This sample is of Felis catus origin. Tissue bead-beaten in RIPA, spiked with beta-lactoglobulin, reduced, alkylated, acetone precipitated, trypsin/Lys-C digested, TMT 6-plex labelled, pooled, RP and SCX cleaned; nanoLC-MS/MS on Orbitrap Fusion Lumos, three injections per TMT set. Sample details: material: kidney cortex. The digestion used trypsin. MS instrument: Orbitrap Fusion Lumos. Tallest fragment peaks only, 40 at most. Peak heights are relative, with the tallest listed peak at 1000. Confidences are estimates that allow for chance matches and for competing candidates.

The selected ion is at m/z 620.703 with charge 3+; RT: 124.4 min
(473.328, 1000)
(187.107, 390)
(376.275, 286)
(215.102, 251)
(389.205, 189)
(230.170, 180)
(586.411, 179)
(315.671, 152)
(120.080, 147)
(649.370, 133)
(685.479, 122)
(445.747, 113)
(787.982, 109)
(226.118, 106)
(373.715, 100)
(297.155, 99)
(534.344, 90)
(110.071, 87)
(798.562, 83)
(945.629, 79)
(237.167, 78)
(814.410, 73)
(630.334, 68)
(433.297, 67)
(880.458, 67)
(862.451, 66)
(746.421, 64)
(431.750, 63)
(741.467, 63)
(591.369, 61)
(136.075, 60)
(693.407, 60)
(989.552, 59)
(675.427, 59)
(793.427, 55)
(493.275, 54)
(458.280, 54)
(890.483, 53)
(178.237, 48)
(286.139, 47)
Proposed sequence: DVAPQAPVHFLVIPK[TMT6plex]
Conf.: 99%
Next best: n/a
Modifications: a TMT 6/10/11-plex tag on K15 | Formula: C86[13C]4H143N20[15N]O21 | Calculated mass: 1859.0872 Da | Share of listed intensity explained: 68% | Bonds covered: 9 of 14 | Taxon: Felis catus | Observed mass: 1859.087 Da
Peak assignments: 110.07 immonium H, 120.08 immonium F, 187.11 a2, 215.10 b2, 226.12 int(PQ), 230.17 cleaved tag, 237.17 y2(2+), 286.14 b3, 297.16 int(APQ), 376.28 y1, 473.33 y2, 493.28 int(PQAPV), 586.41 y3, 630.33 int(PQAPVH), 675.43 y10(2+), 685.48 y4, 693.41 int(PVHFLV), 787.98 y12(2+), 798.56 y5, 945.63 y6